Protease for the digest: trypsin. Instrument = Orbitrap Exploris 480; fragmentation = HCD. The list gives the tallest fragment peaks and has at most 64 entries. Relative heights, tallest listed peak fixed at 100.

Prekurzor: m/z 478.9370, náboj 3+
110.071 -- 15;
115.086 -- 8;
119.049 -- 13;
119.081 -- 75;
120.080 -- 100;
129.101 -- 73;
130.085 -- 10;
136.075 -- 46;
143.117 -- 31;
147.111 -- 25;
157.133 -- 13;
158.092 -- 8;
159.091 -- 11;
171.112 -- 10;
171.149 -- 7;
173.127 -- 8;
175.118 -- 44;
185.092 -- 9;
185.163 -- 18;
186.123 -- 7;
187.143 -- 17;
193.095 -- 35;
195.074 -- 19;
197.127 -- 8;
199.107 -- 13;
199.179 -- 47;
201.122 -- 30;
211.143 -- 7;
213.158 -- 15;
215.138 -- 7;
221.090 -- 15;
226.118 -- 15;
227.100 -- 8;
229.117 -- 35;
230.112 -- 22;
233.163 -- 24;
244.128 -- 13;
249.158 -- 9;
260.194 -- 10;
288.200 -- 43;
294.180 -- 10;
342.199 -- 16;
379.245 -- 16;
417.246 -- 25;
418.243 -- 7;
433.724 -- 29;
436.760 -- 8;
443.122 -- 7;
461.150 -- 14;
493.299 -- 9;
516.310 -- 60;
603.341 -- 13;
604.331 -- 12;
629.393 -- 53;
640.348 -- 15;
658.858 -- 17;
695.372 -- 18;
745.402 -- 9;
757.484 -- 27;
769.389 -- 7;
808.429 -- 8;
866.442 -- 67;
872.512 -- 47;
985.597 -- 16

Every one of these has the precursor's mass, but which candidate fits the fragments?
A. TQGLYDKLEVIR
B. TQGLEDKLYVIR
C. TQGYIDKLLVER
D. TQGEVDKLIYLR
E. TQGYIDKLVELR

Which one? E, TQGYIDKLVELR. b and y ions matched: 10 for A, 4 for B, 11 for C, 4 for D and 13 for E.

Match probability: 0.99
Peak assignments:
imm(Y): 136.075
y1-NH3+: 158.092
y1+: 175.118
b2+: 230.112
y2+: 288.200
int. LVE: 342.199
y6++: 379.245
y3+: 417.246
y7++: 436.760
y8++: 493.299
y4+: 516.310
y10++: 603.341
y5+: 629.393
y11-NH3++: 658.858
y6+: 757.484
y7+: 872.512
y8+: 985.597